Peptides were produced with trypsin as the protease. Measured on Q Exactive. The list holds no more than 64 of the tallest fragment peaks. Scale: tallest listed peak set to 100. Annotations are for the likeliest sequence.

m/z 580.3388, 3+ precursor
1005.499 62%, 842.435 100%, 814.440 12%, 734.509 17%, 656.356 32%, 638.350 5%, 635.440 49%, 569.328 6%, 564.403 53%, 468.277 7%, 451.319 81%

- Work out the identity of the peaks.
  {"842.435": "b4", "451.319": "y1", "1005.499": "b5", "564.403": "y2", "635.440": "y3", "656.356": "b3", "734.509": "y4", "814.440": "a4", "468.277": "b1", "569.328": "b2", "638.350": "b3-H2O"}

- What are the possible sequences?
  1. (tmtpro)-YTSWYVALK(tmtpro)	confident, 99%

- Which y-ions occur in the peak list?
  y1, y2, y3 and y4.

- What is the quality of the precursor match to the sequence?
  The calculated m/z is 580.3390, so the error is -0.3 ppm.

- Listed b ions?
  b1, b2, b3, b4 and b5.

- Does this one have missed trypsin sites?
  There are none.